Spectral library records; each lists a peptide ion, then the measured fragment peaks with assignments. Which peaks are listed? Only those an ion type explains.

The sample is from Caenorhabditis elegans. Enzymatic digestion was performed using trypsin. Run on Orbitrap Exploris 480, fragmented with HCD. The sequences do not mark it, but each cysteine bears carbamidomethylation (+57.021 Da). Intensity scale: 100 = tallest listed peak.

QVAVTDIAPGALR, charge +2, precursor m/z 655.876
mz[129.065]=2 [internal GA]
mz[143.117]=8 [internal VA-28]
mz[155.081]=2 [internal PG]
mz[171.112]=4 [internal VA]
mz[173.129]=1 [internal VT-28]
mz[175.118]=10 [y(1)]
mz[183.112]=20 [internal VT-18]
mz[200.138]=55 [a(2)]
mz[201.123]=4 [internal VT]
mz[210.123]=13 [b(2)-18]
mz[211.107]=4 [b(2)-17]
mz[226.117]=3 [internal APG]
mz[228.133]=31 [b(2)]
mz[254.149]=5 [internal AVT-18]
mz[272.159]=1 [internal AVT]
mz[281.159]=18 [b(3)-18]
mz[282.142]=11 [b(3)-17]
mz[288.202]=3 [y(2)]
mz[299.170]=32 [b(3)]
mz[316.150]=2 [internal VTD]
mz[330.163]=2 [internal TDI]
mz[380.227]=9 [b(4)-18]
mz[381.213]=11 [b(4)-17]
mz[387.188]=2 [internal AVTD]
mz[398.238]=5 [b(4)]
mz[416.260]=1 [y(4)]
mz[457.255]=1 [y(9)(2+)]
mz[482.258]=9 [b(5)-17]
mz[496.289]=5 [y(5)-17]
mz[513.312]=37 [y(5)]
mz[567.322]=2 [y(6)-17]
mz[584.349]=35 [y(6)]
mz[596.301]=6 [b(6)-18]
mz[597.290]=5 [b(6)-17]
mz[614.312]=2 [b(6)]
mz[646.867]=49 [precursor-18(2+)]
mz[697.432]=37 [y(7)]
mz[709.385]=2 [b(7)-18]
mz[780.422]=3 [b(8)-18]
mz[812.458]=38 [y(8)]
mz[895.490]=3 [b(9)]
mz[913.505]=100 [y(9)]
mz[1012.574]=32 [y(10)]
mz[1065.610]=3 [y(11)-18]
mz[1083.611]=82 [y(11)]
mz[1182.676]=2 [y(12)]
Posterior probability: 0.99

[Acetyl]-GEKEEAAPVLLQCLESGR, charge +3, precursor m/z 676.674
mz[175.118]=45 [y(1)]
mz[232.139]=13 [y(2)]
mz[310.212]=11 [internal PVL]
mz[319.169]=18 [y(3)]
mz[427.698]=32 [b(8)(2+)]
mz[448.211]=40 [y(4)]
mz[477.232]=17 [b(9)(2+)]
mz[561.297]=37 [y(5)]
mz[721.328]=92 [y(6)]
mz[739.316]=11 [b(7)-18]
mz[757.333]=100 [b(7)]
mz[832.358]=22 [y(7)-17]
mz[849.385]=95 [y(7)]
mz[953.452]=85 [b(9)]
mz[962.464]=63 [y(8)]
mz[1066.540]=45 [b(10)]
mz[1075.545]=30 [y(9)]
Posterior probability: 0.99

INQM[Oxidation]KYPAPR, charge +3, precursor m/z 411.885
mz[136.075]=55 [Imm-Y]
mz[175.119]=23 [y(1)]
mz[220.633]=12 [y(4)(2+)]
mz[228.132]=6 [b(2)]
mz[255.144]=11 [y(2)-17]
mz[272.171]=18 [y(2)]
mz[343.207]=8 [y(3)]
mz[440.260]=100 [y(4)]
mz[528.784]=9 [y(9)-64(2+)]
mz[529.284]=10 [y(9)-64(2+) isotope]
mz[560.779]=30 [y(9)(2+)]
mz[603.322]=26 [y(5)]
Posterior probability: 0.99

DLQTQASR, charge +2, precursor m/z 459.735
mz[158.092]=1 [y(1)-17]
mz[175.118]=9 [y(1)]
mz[201.122]=100 [a(2)]
mz[212.102]=3 [internal QT-18]
mz[229.117]=17 [b(2)]
mz[230.112]=5 [internal QT]
mz[242.149]=2 [internal LQ]
mz[245.124]=2 [y(2)-17]
mz[262.150]=9 [y(2)]
mz[316.159]=2 [y(3)-17]
mz[333.187]=16 [y(3)]
mz[336.673]=21 [y(6)-18(2+)]
mz[339.165]=1 [b(3)-18]
mz[357.173]=5 [b(3)]
mz[393.215]=1 [y(7)-18(2+)]
mz[393.705]=2 [y(7)-17(2+)]
mz[444.214]=6 [y(4)-17]
mz[450.727]=3 [precursor-18(2+)]
mz[544.277]=3 [y(5)-18]
mz[562.291]=66 [y(5)]
mz[672.339]=12 [y(6)-18]
mz[673.325]=19 [y(6)-17]
mz[690.349]=47 [y(6)]
Posterior probability: 0.95